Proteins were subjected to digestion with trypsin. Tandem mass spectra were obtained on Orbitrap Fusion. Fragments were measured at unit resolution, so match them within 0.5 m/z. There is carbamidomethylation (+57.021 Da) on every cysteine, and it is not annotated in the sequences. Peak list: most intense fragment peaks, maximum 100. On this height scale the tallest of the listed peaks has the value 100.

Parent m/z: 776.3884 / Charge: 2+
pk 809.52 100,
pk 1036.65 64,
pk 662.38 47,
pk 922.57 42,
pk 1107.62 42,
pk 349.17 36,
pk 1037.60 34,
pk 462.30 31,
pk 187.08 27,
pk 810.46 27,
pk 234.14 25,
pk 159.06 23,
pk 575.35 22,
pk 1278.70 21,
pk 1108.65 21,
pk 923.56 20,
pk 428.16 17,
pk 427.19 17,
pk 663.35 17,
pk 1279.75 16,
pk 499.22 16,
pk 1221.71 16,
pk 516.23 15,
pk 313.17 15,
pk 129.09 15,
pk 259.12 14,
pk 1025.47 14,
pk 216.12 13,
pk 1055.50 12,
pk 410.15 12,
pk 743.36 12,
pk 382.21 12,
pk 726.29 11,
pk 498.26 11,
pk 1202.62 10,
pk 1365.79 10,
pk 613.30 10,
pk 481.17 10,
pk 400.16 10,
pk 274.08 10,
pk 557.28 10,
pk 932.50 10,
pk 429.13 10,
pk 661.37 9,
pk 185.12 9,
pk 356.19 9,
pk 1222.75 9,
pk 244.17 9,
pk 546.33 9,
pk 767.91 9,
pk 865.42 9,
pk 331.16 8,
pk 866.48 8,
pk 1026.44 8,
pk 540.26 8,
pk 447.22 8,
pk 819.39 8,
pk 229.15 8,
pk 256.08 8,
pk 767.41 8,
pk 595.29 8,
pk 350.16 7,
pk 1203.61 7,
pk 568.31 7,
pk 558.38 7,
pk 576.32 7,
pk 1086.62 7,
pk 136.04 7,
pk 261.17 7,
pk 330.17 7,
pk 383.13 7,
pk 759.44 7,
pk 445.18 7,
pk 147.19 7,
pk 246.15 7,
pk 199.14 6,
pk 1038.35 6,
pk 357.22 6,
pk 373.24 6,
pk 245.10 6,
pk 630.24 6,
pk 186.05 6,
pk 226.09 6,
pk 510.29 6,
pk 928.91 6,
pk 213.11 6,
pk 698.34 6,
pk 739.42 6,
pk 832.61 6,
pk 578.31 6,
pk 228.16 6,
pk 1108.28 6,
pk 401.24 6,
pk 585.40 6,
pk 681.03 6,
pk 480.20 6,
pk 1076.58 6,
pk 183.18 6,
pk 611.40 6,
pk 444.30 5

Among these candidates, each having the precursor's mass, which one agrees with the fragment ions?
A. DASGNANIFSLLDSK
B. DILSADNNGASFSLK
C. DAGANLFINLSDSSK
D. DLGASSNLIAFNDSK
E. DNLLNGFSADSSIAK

The answer is DASGNANIFSLLDSK, option A.

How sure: 99%
Annotated peaks:
- y1, 147.19
- y2, 234.14
- y3, 349.17
- y4, 462.30
- y5, 575.35
- y6, 662.38
- y7, 809.52
- y8, 922.57
- y9, 1036.65
- y10, 1107.62
- y11, 1221.71
- y11^2, 611.40
- y12, 1278.70
- y13, 1365.79
- b2, 187.08
- b3, 274.08
- b4, 331.16
- b5, 445.18
- b6, 516.23
- b7, 630.24
- b8, 743.36
- y1-H2O, 129.09
- y2-H2O, 216.12
- y4-H2O, 444.30
- y5-H2O, 557.28
- b3-H2O, 256.08
- b4-H2O, 313.17
- b5-H2O, 427.19
- b5-NH3, 428.16
- b6-H2O, 498.26
- b6-NH3, 499.22
- b7-NH3, 613.30
- b8-NH3, 726.29
- a2, 159.06
- a3, 246.15
- p-H2O^2, 767.41
- y3 M+1, 350.16
- y5 M+1, 576.32
- y6 M+1, 663.35
- y7 M+1, 810.46
- y8 M+1, 923.56
- y9 M+1, 1037.60
- y11 M+1, 1222.75
- y12 M+1, 1279.75